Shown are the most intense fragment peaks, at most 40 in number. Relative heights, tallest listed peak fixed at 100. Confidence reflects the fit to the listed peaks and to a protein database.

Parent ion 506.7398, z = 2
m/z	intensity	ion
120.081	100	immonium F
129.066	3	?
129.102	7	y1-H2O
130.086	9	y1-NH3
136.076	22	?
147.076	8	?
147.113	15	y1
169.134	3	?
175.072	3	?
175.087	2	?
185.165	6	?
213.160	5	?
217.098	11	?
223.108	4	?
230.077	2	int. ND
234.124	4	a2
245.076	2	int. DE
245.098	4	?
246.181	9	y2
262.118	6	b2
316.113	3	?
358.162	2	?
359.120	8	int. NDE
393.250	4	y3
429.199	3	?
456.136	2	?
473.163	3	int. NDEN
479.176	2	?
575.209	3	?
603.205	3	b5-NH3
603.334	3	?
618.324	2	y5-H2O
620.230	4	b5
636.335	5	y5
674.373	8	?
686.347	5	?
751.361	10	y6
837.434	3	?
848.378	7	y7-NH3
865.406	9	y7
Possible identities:
- FNDENFVK: firm, 99%
Modifications: none
Chemical formula: C46H65N11O15
Monoisotopic mass: 1011.4662 Da
Explained intensity: 66%
Bonds covered: 6 of 7
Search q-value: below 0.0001
Taxon: Solanum lycopersicum
Measured neutral mass: 1011.465 Da
Order taken from the database: E4-N5

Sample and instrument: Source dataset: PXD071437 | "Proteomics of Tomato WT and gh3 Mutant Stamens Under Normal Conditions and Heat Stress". In terms of species, the sample is from Solanum lycopersicum. Sample conditions: strain: Micro-Tom; material: stamens from 10 mm floral buds. Proteins were digested with trypsin. The measurements were made on Q Exactive.